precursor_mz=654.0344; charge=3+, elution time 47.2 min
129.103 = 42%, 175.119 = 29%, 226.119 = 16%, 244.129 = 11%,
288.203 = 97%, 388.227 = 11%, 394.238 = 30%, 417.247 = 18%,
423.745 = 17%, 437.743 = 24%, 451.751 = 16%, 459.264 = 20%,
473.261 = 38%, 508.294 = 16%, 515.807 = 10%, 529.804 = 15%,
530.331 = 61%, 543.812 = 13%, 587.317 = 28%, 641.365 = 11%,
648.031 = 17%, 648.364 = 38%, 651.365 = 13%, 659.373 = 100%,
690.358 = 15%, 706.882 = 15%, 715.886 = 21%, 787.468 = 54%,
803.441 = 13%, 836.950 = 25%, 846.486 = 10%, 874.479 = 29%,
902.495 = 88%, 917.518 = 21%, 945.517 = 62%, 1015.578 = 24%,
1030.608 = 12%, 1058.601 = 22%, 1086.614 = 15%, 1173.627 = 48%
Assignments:
175.119  y1 +R
288.203  y2 +I
417.247  y3 +E
530.331  y4 +I
659.373  y5 +E
787.468  y6 +K
394.238  y6++
902.495  y7 +D
451.751  y7++
1015.578  y8 +L
508.294  y8++
1086.614  y9 +A
543.812  y9++
690.358  b5
803.441  b6 +L
874.479  b7 +A
437.743  b7++
945.517  b8 +A
473.261  b8++
1058.601  b9 +L
529.804  b9++
1173.627  b10 +D
587.317  b10++
651.365  b11++ +K
715.886  b12++ +E
836.950  b14++ +IE
641.365  y5-H2O
706.882  b12-H2O++
846.486  a7
917.518  a8
1030.608  a9
648.031  parent-H2O+++
648.364  parent-NH3+++
244.129  internal-DK
Call: KFREELAALDKEIEIR
P(correct): 99%
Next best: none in contention
Backbone bonds with an ion: 11 of 15 | Residues whose order the peaks leave open: K1-E5

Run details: The biological material was derived from Homo sapiens. Digestion protease: trypsin. Fragmentation used: HCD.